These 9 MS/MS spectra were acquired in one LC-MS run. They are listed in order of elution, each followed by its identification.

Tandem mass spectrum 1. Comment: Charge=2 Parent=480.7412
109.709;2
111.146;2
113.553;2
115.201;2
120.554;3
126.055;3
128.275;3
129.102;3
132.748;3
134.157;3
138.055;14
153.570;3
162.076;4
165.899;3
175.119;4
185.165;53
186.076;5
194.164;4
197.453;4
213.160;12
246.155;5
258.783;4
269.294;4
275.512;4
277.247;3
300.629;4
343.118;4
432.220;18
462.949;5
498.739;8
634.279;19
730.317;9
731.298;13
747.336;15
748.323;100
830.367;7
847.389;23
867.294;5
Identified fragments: y1 at 175.119, y2 at 246.155, y4 at 432.220, y6 at 634.279, y7 at 748.323, y8 at 847.389, b2 at 213.160, y7-H2O at 730.317, y7-NH3 at 731.298, y8-NH3 at 830.367, a2 at 185.165
Proposed peptide: IVNSN(+0.98)GEAR, probability 98%
Bond coverage: 6 of 8

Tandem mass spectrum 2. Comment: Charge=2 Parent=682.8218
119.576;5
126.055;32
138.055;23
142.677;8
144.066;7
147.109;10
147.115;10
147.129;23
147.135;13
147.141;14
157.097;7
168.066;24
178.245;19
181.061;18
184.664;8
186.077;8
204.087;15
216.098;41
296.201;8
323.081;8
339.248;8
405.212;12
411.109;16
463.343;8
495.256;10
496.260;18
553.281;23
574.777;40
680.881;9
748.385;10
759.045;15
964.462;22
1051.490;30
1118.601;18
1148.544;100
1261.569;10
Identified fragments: y1 at 147.115, y4 at 405.212, y7 at 748.385, y9 at 964.462, y10 at 1051.490, y11 at 1148.544, y11 2+ at 574.777, b2 at 216.098
Proposed peptide: SQPSSETELSGNK picked at isotope +1, probability 99%
Bond coverage: 6 of 12

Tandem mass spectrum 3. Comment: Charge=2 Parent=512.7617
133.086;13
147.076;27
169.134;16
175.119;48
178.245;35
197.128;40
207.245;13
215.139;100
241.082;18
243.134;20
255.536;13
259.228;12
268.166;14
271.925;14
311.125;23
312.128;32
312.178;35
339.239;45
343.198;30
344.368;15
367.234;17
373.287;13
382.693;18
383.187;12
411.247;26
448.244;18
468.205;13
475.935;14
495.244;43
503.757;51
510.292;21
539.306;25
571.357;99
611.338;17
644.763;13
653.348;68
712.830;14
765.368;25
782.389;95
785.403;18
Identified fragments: y1 at 175.119, y2 at 312.178, y3 at 411.247, y4 at 539.306, y5 at 653.348, y6 at 782.389, y7 2+ at 448.244, b2 at 243.134, y6-NH3 at 765.368, y6-H2O 2+ at 382.693, y6-NH3 2+ at 383.187, b4-H2O at 468.205, a2 at 215.139, precursor-H2O 2+ at 503.757
Proposed peptide: ELENQVHR, probability 99%
Bond coverage: 7 of 7 | Specificity: one end was not made by the enzyme

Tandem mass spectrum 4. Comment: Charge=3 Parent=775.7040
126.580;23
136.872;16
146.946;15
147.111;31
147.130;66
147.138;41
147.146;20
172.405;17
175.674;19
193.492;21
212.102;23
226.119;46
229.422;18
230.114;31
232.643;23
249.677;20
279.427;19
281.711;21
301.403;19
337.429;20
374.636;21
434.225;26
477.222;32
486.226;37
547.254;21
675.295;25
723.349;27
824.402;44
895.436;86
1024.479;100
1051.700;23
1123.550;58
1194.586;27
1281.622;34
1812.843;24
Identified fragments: y1 at 147.111, y4 at 434.225, y7 at 723.349, y8 at 824.402, y9 at 895.436, y10 at 1024.479, y11 at 1123.550, y12 at 1194.586, y13 at 1281.622, b6 at 675.295, a2 at 230.114, internal PQ at 226.119
Proposed peptide: QETQTSPQAASAVEATTTSSEAK picked at isotope +2, probability 90%
Bond coverage: 10 of 22

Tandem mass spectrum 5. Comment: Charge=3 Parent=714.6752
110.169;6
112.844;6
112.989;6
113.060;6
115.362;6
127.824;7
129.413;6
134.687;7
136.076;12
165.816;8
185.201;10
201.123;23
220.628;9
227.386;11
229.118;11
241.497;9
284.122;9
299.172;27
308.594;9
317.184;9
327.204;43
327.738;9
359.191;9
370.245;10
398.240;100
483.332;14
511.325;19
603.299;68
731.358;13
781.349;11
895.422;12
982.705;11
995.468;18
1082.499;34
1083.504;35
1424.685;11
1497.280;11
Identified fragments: y5 at 603.299, y6 at 731.358, y8 at 995.468, y9 at 1082.499, y13 at 1424.685, b2 at 229.118, y3-H2O at 359.191, a2 at 201.123, imm Y at 136.076, y9 M+1 at 1083.504
Proposed peptide: EVASSNGATAAVSTYQPEETK picked at isotope +2, probability 90%
Bond coverage: 6 of 20

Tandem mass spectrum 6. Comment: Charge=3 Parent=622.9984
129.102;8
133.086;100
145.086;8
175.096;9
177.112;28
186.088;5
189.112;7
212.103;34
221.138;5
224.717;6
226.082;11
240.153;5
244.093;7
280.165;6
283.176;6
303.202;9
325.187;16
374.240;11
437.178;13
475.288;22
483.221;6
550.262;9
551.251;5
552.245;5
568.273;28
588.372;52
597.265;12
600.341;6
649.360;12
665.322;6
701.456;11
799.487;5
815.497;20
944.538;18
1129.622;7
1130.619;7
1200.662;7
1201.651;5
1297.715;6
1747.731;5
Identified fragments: y3 at 303.202, y4 at 374.240, y5 at 475.288, y6 at 588.372, y7 at 701.456, y8 at 815.497, y9 at 944.538, y11 at 1129.622, y12 at 1200.662, y13 at 1297.715, y13 2+ at 649.360, b2 at 244.093, b5 at 568.273, b6 at 665.322, y1-H2O at 129.102, b2-H2O at 226.082, b4-H2O at 437.178, b5-H2O at 550.262, b5-NH3 at 551.251, internal GQ at 186.088, internal NP at 212.103, internal PNL at 325.187, internal PAGQE at 483.221, internal PAGQEN at 597.265, y11 M+1 at 1130.619
Proposed peptide: ENPNLPAGQENIITAGVK picked at isotope +2, probability 99%
Bond coverage: 11 of 17 | From protein: Beta-N-acetylhexosaminidase (strH, P49610)

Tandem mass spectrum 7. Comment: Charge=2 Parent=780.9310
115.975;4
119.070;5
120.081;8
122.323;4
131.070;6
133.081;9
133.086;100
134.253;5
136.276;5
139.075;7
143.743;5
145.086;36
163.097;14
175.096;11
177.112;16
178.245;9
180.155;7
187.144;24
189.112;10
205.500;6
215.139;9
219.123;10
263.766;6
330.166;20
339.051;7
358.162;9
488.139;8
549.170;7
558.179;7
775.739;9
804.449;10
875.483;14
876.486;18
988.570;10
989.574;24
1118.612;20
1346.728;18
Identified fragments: y7 at 804.449, y8 at 875.483, y9 at 988.570, b2 at 215.139, b3 at 330.166, a2 at 187.144, y8 M+1 at 876.486, y9 M+1 at 989.574
Proposed peptide: TLDLEIAESDVKVK picked at isotope +1, probability 90%
Bond coverage: 5 of 13

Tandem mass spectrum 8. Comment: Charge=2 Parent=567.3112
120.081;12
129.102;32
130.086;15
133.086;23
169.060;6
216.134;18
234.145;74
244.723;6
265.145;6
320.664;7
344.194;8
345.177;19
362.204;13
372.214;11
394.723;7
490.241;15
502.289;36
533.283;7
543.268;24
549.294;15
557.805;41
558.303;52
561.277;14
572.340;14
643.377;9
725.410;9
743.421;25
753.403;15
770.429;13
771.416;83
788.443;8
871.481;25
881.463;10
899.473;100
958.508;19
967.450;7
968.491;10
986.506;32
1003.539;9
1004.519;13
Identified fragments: y2 at 234.145, y3 at 362.204, y5 at 572.340, y6 at 643.377, y9 2+ at 502.289, b4 at 490.241, b5 at 561.277, b7 at 771.416, b8 at 899.473, b9 at 986.506, y1-H2O at 129.102, y1-NH3 at 130.086, y2-H2O at 216.134, y3-H2O at 344.194, y3-NH3 at 345.177, b2-H2O at 169.060, b5-H2O at 543.268, b6-H2O 2+ at 320.664, b7-H2O at 753.403, b8-H2O at 881.463, b9-H2O at 968.491, a5 at 533.283, a7 at 743.421, a8 at 871.481, a9 at 958.508, precursor-H2O 2+ at 557.805, imm F at 120.081, precursor-H2O 2+ M+1 at 558.303
Proposed peptide: EGFRAPLQSK picked at isotope +1, probability 99%
Bond coverage: 6 of 9

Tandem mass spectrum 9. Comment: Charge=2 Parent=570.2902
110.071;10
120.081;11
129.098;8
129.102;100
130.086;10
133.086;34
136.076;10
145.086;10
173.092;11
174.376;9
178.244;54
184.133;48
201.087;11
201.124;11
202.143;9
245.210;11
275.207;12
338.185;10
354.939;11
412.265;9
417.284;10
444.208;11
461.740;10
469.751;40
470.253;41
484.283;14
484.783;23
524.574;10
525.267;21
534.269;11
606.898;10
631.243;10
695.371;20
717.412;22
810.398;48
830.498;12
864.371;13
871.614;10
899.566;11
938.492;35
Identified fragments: y2 at 275.207, y4 at 417.284, y6 at 695.371, y7 at 810.398, y8 at 938.492, y8 2+ at 469.751, y9 2+ at 534.269, b2 at 201.087, b4 at 444.208, b8 at 864.371, y1-H2O at 129.102, y1-NH3 at 130.086, y9-H2O 2+ at 525.267, a2 at 173.092, imm Y at 136.076, y8 2+ M+1 at 470.253
Proposed peptide: AEKDYDAAKK picked at isotope +1, probability 99%
Bond coverage: 6 of 9

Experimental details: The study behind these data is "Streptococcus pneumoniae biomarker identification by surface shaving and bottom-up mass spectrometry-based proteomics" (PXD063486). The sample was prepared from Streptococcus pneumoniae. Cells grown 18 h on Columbia blood agar, washed in PBS, immobilised in LPI flow cells, surface-shaved with trypsin 20 min, overnight digestion, desalted; nanoLC C18, 90 min gradient, Orbitrap DDA HCD, label-free quantification. Sample conditions: strain: CCUG 17113; material: intact cells (surface-shaved peptides); medium: Columbia agar with 5% horse blood; time: 18 h (stationary phase); extract: trypsin surface shaving; method: Orbitrap Fusion Lumos, DDA. Peptides were generated by digestion with trypsin.